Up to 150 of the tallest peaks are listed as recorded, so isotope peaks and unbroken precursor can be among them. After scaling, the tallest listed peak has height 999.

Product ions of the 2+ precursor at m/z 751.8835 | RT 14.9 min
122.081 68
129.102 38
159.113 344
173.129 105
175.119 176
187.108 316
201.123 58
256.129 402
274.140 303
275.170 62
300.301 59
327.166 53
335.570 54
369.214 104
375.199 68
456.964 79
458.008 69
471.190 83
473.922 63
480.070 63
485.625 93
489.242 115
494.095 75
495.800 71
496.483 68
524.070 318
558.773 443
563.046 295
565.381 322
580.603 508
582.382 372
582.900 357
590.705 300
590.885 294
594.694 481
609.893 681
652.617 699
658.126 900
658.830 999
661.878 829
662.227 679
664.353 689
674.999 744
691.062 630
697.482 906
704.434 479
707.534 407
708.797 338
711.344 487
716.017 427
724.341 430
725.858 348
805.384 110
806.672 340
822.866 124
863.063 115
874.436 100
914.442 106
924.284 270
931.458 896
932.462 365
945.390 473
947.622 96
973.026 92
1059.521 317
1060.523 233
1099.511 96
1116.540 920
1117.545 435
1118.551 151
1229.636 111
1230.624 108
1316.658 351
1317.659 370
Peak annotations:
* 175.119 = y1 +R
* 375.199 = y3 +AE
* 489.242 = y4 +N
* 874.436 = y7 +QEK
* 931.458 = y8 +G
* 1059.521 = y9 +Q
* 1116.540 = y10 +G
* 558.773 = y10(2+)
* 1316.658 = y12 +SL
* 658.830 = y12(2+)
* 187.108 = b2 +SV
* 274.140 = b3 +S
* 914.442 = y8-17
* 1099.511 = y10-17
* 256.129 = b3-18
* 369.214 = b4-18
* 159.113 = a2
* 932.462 = y8+i
* 1060.523 = y9+i
* 1117.545 = y10+i
* 1118.551 = y10+2i
* 1317.659 = y12+i
Hits: {"SVSLGQGQEKNAER": "99%"}
Modified residues: none; Elemental formula: C60H103N21O24; Monoisotopic mass: 1501.7485 Da; Mass error: +2.6 ppm; Share of listed intensity explained: 32%; Protein match: Dynein heavy chain (SS50377_11139, V6M597); Residues: 1945-1958; Taxon: Spironucleus salmonicida; Measured neutral mass: 1501.752 Da; Residues the ladder does not order: S1-V2, Q8-K10, A12-E13

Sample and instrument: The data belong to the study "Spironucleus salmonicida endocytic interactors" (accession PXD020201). Source species: Spironucleus salmonicida. The sample: extract: native anti-HA co-immunoprecipitation eluate. The proteins were cleaved with trypsin. Measurements were performed with Orbitrap Fusion Lumos as the instrument.